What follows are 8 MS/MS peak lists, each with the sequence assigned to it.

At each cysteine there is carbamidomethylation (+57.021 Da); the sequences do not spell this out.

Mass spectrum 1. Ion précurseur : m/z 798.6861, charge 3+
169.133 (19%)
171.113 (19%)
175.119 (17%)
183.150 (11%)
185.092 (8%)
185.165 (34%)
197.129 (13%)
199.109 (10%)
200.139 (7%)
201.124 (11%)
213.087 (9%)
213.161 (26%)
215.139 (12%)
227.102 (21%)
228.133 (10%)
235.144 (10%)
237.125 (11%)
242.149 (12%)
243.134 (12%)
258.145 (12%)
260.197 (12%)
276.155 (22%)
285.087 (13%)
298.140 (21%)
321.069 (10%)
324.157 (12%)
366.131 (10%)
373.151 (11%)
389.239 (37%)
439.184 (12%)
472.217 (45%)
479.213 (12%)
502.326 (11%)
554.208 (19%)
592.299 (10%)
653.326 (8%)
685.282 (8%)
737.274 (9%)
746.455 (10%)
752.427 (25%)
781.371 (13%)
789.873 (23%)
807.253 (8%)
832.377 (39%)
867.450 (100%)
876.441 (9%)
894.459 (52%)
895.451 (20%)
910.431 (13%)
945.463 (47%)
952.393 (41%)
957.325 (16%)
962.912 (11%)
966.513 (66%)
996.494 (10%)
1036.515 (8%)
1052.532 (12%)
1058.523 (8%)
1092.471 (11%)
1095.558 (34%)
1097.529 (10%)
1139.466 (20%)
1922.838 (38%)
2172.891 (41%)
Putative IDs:
- VAWDPPEDDGGCEVDSYIIEK: 99%
Peak annotations:
171.113 → b2
258.145 → y2-H2O
276.155 → y2
324.157 → internal PPE
366.131 → internal DSY
373.151 → internal AWD
389.239 → y3
439.184 → internal DPPE
472.217 → b4
479.213 → internal DSYI
502.326 → y4
554.208 → internal PPEDD
752.427 → y6
867.450 → y7
966.513 → y8
1095.558 → y9
1139.466 → b11
1922.838 → y17

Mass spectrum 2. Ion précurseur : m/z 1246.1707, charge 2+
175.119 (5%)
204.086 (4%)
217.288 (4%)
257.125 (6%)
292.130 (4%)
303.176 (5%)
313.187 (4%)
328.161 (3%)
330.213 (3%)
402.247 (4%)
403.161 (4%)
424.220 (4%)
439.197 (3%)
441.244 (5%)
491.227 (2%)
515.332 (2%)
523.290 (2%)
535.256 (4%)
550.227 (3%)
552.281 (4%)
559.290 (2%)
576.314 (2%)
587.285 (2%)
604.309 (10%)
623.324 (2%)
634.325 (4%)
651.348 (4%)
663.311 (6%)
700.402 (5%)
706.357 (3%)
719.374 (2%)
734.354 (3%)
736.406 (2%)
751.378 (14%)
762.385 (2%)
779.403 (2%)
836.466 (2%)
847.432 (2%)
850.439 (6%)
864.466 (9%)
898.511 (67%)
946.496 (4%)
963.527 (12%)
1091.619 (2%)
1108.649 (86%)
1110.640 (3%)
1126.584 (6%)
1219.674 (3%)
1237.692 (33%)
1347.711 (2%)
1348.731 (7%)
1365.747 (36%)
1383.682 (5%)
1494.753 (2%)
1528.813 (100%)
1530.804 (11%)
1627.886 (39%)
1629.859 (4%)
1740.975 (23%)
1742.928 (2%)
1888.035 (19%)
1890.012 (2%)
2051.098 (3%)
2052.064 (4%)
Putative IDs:
- LAQQYFLVYQEPIPTGQLVQR: 99%
Peak annotations:
175.119 → y1
257.125 → internal QQ
292.130 → internal QY
303.176 → y2
313.187 → b3
328.161 → internal AQQ
402.247 → y3
424.220 → b4-NH3
439.197 → internal QYF
441.244 → b4
491.227 → internal AQQY
515.332 → y4
523.290 → internal YFLV
552.281 → internal QYFL
576.314 → a5
587.285 → b5-NH3
604.309 → b5
700.402 → y6
734.354 → b6-NH3
751.378 → b6
836.466 → a7
847.432 → b7-NH3
864.466 → b7
898.511 → y8
946.496 → b8-NH3
963.527 → b8
1091.619 → y10-NH3
1108.649 → y10
1126.584 → b9
1219.674 → y11-H2O
1237.692 → y11
1348.731 → y12-NH3
1365.747 → y12
1383.682 → b11
1528.813 → y13
1627.886 → y14
1740.975 → y15
1888.035 → y16
2051.098 → y17

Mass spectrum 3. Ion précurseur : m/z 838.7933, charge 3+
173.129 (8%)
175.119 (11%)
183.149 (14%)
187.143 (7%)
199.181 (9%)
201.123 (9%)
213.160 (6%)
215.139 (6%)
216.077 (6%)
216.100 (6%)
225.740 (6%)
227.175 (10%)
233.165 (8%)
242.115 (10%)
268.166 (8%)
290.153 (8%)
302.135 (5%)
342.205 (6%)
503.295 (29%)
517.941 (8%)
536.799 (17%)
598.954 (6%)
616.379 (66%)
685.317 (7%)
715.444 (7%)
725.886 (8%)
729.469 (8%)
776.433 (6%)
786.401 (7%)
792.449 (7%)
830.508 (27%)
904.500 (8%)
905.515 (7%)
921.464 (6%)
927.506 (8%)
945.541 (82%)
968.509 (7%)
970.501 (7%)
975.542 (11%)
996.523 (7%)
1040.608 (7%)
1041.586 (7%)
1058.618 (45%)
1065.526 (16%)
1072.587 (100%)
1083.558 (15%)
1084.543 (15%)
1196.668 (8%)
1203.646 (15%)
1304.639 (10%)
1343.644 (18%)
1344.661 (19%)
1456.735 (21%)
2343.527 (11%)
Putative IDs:
- ASETLPHFISPYLLDTILQVTR: 90%
Peak annotations:
173.129 → internal IS-CO
175.119 → y1
187.143 → internal TL-CO
199.181 → internal LL-CO
201.123 → internal IS
215.139 → internal TL
227.175 → internal LL
342.205 → internal LLD
503.295 → y4
616.379 → y5
729.469 → y6
830.508 → y7
945.541 → y8
996.523 → b9
1040.608 → y9-H2O
1041.586 → y9-NH3
1058.618 → y9
1065.526 → b10-H2O
1083.558 → b10
1343.644 → b12
1456.735 → b13

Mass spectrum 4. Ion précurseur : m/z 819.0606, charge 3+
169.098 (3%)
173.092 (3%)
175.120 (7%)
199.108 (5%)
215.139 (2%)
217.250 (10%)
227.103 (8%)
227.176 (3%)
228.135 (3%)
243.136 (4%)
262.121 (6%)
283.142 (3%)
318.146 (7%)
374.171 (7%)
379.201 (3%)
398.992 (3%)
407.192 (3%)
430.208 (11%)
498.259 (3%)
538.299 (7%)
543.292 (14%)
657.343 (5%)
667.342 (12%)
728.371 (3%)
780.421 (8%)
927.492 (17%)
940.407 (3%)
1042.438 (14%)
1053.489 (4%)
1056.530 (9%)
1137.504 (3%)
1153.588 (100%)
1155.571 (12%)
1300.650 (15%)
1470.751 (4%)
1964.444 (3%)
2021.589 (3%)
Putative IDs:
- EDDPGEAASLGLFPEFLESYLR: 90%
Peak annotations:
175.120 → y1
199.108 → internal PE-CO
215.139 → internal LE-CO
227.103 → internal PE
243.136 → internal LE
374.171 → internal FPE
538.299 → y4
667.342 → y5
780.421 → y6
927.492 → y7
1042.438 → b11
1056.530 → y8
1137.504 → b12-H2O
1153.588 → y9
1300.650 → y10
1470.751 → y12

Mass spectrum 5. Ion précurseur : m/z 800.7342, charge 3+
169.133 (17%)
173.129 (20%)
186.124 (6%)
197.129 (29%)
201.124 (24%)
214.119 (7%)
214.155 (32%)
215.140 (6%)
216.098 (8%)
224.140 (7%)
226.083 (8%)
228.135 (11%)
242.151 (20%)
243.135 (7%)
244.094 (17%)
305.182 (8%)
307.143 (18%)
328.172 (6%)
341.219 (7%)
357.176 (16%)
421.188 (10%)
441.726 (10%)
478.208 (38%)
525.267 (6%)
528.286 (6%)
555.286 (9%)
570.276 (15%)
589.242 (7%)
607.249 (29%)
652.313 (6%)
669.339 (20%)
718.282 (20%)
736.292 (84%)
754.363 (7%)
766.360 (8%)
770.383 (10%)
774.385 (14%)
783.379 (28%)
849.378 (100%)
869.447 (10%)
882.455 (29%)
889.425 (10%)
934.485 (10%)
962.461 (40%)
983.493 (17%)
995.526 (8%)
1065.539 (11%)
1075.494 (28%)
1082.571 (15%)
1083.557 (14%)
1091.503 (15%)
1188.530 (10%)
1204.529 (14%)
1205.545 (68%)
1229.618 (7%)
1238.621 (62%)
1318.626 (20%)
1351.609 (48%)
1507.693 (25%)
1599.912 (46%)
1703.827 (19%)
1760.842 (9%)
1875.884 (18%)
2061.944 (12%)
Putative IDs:
- VTPVMNQVNVLNELIEEGNCK: 99%
Peak annotations:
169.133 → internal PV-CO
173.129 → a2
186.124 → internal VN-CO
197.129 → internal PV
201.124 → b2
214.119 → internal VN
215.140 → internal EL-CO
216.098 → internal NE-CO
226.083 → internal NE-H2O
228.135 → internal QV
243.135 → internal EL
244.094 → internal NE
307.143 → y2
357.176 → internal LNE
421.188 → y3
478.208 → y4
528.286 → b5
589.242 → y5-H2O
607.249 → y5
669.339 → internal PVMNQV
718.282 → y6-H2O
736.292 → y6
770.383 → b7
849.378 → y7
869.447 → b8
962.461 → y8
983.493 → b9
1065.539 → b10-NH3
1082.571 → b10
1091.503 → y9
1188.530 → y10-NH3
1205.545 → y10
1318.626 → y11

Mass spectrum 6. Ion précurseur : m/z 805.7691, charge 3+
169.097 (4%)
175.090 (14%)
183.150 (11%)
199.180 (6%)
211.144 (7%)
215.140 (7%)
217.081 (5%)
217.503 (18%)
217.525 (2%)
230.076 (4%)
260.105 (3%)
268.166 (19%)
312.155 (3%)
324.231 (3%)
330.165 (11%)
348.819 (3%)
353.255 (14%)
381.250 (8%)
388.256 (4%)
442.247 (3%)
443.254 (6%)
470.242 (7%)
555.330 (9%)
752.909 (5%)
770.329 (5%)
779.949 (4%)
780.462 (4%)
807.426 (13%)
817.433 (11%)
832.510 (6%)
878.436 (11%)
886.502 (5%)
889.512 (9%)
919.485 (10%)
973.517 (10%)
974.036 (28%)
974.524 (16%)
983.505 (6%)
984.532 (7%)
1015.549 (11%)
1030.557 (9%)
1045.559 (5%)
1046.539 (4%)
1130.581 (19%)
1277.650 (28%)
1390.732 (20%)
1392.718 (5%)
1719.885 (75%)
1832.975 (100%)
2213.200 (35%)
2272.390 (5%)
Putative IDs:
- AMGPLILSELLFDENIRDQIK: 99%
Peak annotations:
175.090 → a2
183.150 → internal PL-CO
211.144 → internal PL
217.081 → internal SE
260.105 → b3
268.166 → internal GPL
312.155 → internal LSE-H2O
330.165 → internal LSE
381.250 → internal GPLI
388.256 → y3
442.247 → a5
470.242 → b5
886.502 → y7
973.517 → y16++
1015.549 → y8
1130.581 → y9
1277.650 → y10
1390.732 → y11
1719.885 → y14
1832.975 → y15
2213.200 → y19

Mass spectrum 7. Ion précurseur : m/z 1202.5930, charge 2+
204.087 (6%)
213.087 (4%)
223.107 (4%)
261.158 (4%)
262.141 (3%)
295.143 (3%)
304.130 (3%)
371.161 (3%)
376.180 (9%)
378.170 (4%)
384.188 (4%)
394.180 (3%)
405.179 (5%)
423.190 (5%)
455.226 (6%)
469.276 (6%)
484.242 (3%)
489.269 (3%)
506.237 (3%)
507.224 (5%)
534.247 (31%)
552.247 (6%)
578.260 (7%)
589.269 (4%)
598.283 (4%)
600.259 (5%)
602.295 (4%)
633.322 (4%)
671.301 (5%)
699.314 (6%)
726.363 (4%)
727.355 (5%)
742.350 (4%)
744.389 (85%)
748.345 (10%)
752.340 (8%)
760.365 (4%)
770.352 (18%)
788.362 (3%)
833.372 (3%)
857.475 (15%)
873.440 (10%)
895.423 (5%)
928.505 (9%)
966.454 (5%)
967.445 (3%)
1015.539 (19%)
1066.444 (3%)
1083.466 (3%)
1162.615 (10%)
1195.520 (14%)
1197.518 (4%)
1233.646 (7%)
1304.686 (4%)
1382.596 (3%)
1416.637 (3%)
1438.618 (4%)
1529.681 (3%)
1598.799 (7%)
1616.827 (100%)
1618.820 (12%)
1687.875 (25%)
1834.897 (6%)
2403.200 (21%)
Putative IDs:
- GTYTFFAPTNAAFSALPSADLNK: 99%
Peak annotations:
261.158 → y2
295.143 → internal FF
304.130 → b3-H2O
384.188 → internal APTN
405.179 → b4-H2O
423.190 → b4
455.226 → internal PTNAA
484.242 → internal PSADL
489.269 → y4
552.247 → b5-H2O
598.283 → internal PSADLN
602.295 → internal PTNAAF
699.314 → b6-H2O
727.355 → y7-NH3
744.389 → y7
760.365 → a7
770.352 → b7-H2O
788.362 → b7
857.475 → y8
928.505 → y9
1015.539 → y10
1083.466 → b10-NH3
1162.615 → y11
1233.646 → y12
1304.686 → y13
1529.681 → b15-H2O
1598.799 → y16-H2O
1616.827 → y16
1687.875 → y17

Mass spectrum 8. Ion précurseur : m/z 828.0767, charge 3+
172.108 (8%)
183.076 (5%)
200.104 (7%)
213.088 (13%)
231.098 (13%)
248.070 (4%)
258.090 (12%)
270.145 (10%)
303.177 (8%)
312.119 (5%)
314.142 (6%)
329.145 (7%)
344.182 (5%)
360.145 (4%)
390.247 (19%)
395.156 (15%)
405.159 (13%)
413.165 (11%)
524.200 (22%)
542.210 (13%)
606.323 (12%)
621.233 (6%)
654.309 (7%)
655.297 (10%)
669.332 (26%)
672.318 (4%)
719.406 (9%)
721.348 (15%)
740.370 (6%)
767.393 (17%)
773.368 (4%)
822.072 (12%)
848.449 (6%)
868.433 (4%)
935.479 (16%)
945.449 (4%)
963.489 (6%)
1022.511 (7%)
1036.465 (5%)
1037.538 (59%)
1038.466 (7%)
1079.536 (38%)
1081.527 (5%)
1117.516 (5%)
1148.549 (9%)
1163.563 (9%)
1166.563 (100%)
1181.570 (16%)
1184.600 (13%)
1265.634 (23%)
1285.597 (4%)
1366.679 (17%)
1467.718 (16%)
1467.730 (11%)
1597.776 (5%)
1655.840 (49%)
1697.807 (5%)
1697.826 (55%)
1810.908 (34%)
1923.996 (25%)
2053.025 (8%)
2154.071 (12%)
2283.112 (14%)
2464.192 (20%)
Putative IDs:
- QAETELITETTVSGSSEITDSRK: 99%
Peak annotations:
172.108 → a2
183.076 → b2-NH3
200.104 → b2
213.088 → internal ET-H2O
231.098 → internal ET
312.119 → b3-NH3
329.145 → b3
344.182 → internal TEL
390.247 → y3
413.165 → b4-NH3
542.210 → b5-NH3
606.323 → y5
654.309 → b6-H2O
655.297 → b6-NH3
672.318 → b6
719.406 → y6
767.393 → b7-H2O
822.072 → precursor-H2O+++
848.449 → y7
868.433 → b8-H2O
935.479 → y8
1022.511 → y9
1079.536 → y10
1148.549 → y11-H2O
1166.563 → y11
1265.634 → y12
1366.679 → y13
1467.730 → y14
1697.826 → y16
1810.908 → y17
1923.996 → y18
2053.025 → y19
2154.071 → y20
2283.112 → y21

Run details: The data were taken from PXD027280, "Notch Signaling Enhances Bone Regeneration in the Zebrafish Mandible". The sample derives from Danio rerio. The proteins were cleaved with trypsin. MS used: Q Exactive HF. Note that fragments of known charge are reported as if singly charged.